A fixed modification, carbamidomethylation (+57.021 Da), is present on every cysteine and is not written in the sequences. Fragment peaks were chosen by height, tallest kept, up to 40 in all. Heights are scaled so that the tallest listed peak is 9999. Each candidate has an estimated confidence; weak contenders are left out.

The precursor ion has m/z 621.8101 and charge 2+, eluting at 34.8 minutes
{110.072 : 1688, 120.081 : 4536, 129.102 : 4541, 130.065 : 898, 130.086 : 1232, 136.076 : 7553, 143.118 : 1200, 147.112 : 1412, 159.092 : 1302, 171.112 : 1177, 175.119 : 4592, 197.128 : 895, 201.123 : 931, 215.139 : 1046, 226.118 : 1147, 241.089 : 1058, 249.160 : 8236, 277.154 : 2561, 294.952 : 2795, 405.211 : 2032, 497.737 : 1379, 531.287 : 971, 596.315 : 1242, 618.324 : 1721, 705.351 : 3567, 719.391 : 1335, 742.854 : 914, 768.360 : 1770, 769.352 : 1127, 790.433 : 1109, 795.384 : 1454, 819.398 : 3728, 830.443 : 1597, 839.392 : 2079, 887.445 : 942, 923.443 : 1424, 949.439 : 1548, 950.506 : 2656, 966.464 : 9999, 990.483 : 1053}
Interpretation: YIFNSSVQER
How sure: 0.99
Theoretical neutral mass: 1241.6041 Da | Error: +1.3 ppm | Matched intensity: 53% | Backbone bonds with an ion: 6 of 9 | From protein: SCL-interrupting locus protein (STIL, Q15468) | Residues: 282-291 | Protein's organism: Homo sapiens | Order taken from the database: Y1-I2, V7-E9
Fragment matches: 175.12 -> y1; 531.29 -> y4; 618.32 -> y5; 705.35 -> y6; 819.40 -> y7; 966.46 -> y8; 277.15 -> b2; 949.44 -> y8-NH3; 249.16 -> a2; 120.08 -> F immonium; 136.08 -> Y immonium

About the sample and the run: Species of origin: Homo sapiens. Protease for the digest: trypsin. MS2 fragmentation method: HCD.